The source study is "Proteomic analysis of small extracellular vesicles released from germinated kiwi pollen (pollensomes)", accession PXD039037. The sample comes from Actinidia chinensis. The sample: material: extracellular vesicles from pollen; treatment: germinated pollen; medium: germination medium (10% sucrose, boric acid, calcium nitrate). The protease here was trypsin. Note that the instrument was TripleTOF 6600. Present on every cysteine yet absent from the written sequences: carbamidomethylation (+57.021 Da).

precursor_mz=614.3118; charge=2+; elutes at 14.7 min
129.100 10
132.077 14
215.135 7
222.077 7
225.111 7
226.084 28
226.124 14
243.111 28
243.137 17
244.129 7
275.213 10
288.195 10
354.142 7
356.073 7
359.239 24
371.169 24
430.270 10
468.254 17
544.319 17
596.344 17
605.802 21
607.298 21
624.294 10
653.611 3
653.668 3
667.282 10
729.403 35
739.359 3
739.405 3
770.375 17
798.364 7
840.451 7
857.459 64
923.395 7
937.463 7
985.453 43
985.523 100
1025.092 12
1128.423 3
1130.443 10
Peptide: NQQQNANAALR (confident)
Elemental formula: C48H82N20O18; Calculated mass: 1226.6116 Da; Precursor mass error: -2.1 ppm; Bonds covered: 6 of 10; From protein: Basic leucine zipper and W2 domain-containing protein (CEY00_Acc24702, A0A2R6PWH3); Residues the ladder does not order: N1-Q2, N5-A6, A9-R11
Fragment matches:
129.100 10 ?
132.077 14 ?
215.135 7 ?
222.077 7 ?
225.111 7 ?
226.084 28 b2-NH3
226.124 14 ?
243.111 28 b2
243.137 17 ?
244.129 7 ?
275.213 10 ?
288.195 10 ?
354.142 7 b3-NH3
356.073 7 ?
359.239 24 y3
371.169 24 b3
430.270 10 y4
468.254 17 ?
544.319 17 y5
596.344 17 ?
605.802 21 prec-NH3++
607.298 21 ?
624.294 10 ?
653.611 3 ?
653.668 3 ?
667.282 10 b6-NH3
729.403 35 y7
739.359 3 ?
739.405 3 ?
770.375 17 ?
798.364 7 b7
840.451 7 ?
857.459 64 y8
923.395 7 b9-NH3
937.463 7 ?
985.453 43 ?
985.523 100 y9
1025.092 12 ?
1128.423 3 ?
1130.443 10 ?